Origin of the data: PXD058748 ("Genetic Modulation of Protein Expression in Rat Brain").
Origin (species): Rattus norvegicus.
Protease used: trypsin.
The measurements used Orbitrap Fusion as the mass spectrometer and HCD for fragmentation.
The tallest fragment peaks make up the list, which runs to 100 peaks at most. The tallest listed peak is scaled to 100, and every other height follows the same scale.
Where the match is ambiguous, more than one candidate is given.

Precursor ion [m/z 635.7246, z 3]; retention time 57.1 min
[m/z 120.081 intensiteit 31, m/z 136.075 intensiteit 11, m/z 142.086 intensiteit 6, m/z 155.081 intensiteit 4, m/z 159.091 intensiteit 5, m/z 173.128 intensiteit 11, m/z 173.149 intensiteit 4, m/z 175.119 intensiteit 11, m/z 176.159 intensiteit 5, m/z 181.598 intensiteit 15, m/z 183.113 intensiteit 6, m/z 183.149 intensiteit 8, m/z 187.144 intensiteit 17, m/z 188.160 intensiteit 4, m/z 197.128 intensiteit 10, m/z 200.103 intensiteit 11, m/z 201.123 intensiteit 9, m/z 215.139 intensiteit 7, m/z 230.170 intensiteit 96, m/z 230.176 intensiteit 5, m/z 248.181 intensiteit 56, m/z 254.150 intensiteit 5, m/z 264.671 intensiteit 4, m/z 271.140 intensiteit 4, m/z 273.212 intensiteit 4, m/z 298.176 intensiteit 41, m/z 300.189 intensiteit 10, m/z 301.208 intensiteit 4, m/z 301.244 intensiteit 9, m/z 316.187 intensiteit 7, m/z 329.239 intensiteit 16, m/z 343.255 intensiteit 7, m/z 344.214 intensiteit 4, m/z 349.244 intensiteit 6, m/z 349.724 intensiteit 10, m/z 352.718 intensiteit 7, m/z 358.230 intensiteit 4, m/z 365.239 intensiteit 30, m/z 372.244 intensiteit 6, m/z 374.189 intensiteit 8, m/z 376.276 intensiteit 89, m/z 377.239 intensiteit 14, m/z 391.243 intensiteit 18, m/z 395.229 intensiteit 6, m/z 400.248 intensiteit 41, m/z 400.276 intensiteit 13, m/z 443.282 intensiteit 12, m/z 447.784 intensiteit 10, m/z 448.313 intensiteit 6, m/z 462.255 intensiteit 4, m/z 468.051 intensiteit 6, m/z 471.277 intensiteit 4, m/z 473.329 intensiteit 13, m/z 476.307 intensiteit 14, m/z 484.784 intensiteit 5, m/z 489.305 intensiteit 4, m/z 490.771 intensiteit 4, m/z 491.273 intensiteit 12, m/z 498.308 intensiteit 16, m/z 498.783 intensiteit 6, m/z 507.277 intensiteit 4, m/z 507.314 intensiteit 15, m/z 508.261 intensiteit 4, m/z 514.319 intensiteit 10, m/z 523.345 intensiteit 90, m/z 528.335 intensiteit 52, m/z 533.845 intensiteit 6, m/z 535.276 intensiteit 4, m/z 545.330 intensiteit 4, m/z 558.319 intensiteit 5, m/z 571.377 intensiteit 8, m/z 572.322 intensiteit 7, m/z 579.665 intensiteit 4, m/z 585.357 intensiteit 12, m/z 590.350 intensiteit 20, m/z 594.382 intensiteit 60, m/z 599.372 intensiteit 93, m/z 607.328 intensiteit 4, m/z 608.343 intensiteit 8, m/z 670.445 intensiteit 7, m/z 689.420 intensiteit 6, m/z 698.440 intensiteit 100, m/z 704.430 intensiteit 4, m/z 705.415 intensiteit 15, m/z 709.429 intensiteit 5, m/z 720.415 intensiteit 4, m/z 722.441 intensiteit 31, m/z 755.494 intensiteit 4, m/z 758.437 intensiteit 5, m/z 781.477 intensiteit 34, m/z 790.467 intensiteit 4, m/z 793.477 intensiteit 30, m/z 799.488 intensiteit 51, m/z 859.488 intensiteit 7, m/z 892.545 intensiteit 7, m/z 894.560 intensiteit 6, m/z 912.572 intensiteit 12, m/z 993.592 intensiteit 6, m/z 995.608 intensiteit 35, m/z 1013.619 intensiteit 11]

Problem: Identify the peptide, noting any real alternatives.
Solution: (tmt)-VAQAVTLTVAQAFK(tmt)
Confidence in the match: very high

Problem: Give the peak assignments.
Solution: 376.276 (y1), 523.345 (y2), 594.382 (y3), 722.441 (y4), 793.477 (y5), 892.545 (y6), 993.592 (y7), 689.420 (y11++), 329.239 (b1), 400.276 (b2), 528.335 (b3), 599.372 (b4), 698.440 (b5), 799.488 (b6), 912.572 (b7), 1013.619 (b8), 704.430 (y4-H2O), 705.415 (y4-NH3), 545.330 (y8-NH3++), 781.477 (b6-H2O), 894.560 (b7-H2O), 995.608 (b8-H2O), 301.244 (a1), 571.377 (a4), 670.445 (a5), 173.128 (internal VT-CO), 183.113 (internal VT-H2O), 187.144 (internal TL-CO), 197.128 (internal TL-H2O), 200.103 (internal AQ), 201.123 (internal VT), 215.139 (internal TL), 271.140 (internal AQA), 298.176 (internal TLT-H2O), 316.187 (internal TLT), 120.081 (imm F), 230.170 (tag ion)

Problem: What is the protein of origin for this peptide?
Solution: Low density lipoprotein receptor adapter protein 1 (Ldlrap1, D3ZAR1), residues 151 to 164.